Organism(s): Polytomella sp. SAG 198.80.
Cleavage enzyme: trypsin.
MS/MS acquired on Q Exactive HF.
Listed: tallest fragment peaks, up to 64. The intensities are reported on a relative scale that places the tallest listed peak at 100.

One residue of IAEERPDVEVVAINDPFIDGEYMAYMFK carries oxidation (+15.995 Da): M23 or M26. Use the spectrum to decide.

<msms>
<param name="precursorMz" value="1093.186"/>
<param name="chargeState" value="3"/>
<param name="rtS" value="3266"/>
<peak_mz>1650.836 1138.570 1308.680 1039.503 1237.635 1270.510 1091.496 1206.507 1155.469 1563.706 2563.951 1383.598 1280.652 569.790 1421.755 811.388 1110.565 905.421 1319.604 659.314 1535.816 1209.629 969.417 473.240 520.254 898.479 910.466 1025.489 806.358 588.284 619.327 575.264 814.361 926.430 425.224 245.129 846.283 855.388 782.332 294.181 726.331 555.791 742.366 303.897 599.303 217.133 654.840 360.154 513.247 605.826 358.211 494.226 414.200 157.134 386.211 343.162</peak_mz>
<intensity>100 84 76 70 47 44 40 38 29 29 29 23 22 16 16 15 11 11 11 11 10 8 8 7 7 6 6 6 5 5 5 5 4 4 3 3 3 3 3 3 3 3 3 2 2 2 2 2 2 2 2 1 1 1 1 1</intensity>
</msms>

The modification is on M23: IAEERPDVEVVAINDPFIDGEYM[Oxidation]AYMFK. Looking at y3+ at 425.224, y4+ at 588.284 and y5+ at 659.314, the match is with M23, not with M26.

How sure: near certain
Interpreted peaks: 157.13 = a2+, 217.13 = internal PF-CO, 245.13 = internal PF, 294.18 = y2+, 343.16 = internal IND, 358.21 = internal PFI, 360.15 = internal DPF, 414.20 = internal AIND, 425.22 = y3+, 473.24 = internal DPFI, 520.25 = b9++, 569.79 = b10++, 588.28 = y4+, 599.30 = b5+, 619.33 = b11++, 654.84 = b12++, 659.31 = y5+, 806.36 = y6+, 811.39 = b7+, 814.36 = y13++, 905.42 = y7-CH4SO+, 910.47 = b8+, 969.42 = y7+, 1039.50 = b9+, 1138.57 = b10+, 1155.47 = y9+, 1206.51 = y10-CH4SO+, 1237.64 = b11+, 1270.51 = y10+, 1308.68 = b12+, 1319.60 = y11-CH4SO+, 1383.60 = y11+, 1421.76 = b13+, 1535.82 = b14+, 1563.71 = y13-CH4SO+, 1650.84 = b15+